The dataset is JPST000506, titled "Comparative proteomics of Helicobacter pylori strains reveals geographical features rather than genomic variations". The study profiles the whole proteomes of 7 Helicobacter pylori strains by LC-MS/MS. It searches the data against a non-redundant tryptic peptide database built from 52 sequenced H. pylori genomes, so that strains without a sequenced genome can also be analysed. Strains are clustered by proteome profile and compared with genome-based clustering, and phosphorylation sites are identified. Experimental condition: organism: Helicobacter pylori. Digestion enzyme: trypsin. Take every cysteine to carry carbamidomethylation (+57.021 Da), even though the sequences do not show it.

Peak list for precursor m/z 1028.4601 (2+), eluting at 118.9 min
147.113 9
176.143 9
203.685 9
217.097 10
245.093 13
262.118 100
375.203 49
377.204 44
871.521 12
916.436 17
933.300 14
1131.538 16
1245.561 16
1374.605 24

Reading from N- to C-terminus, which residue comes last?
Lysine (K)

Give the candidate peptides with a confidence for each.
FNLCFENSQGYGYVTEK
Assignment confidence: secure, 99%

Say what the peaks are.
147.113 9 y1
176.143 9 ?
203.685 9 ?
217.097 10 ?
245.093 13 b2-NH3
262.118 100 b2
375.203 49 b3
377.204 44 y3
871.521 12 ?
916.436 17 y8
933.300 14 ?
1131.538 16 y10
1245.561 16 y11
1374.605 24 y12

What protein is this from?
Alpha-(1,3)-fucosyltransferase (EGM89_00920, A0AB74KSW5, Helicobacter pylori), residues 235 to 251; it is shared, with other genes numbering 25.

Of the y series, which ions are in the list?
y1, y3, y8, y10, y11 and y12.

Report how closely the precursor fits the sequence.
The m/z calculates to 1028.4595, so the error is +0.6 ppm.

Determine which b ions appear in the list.
b2 and b3.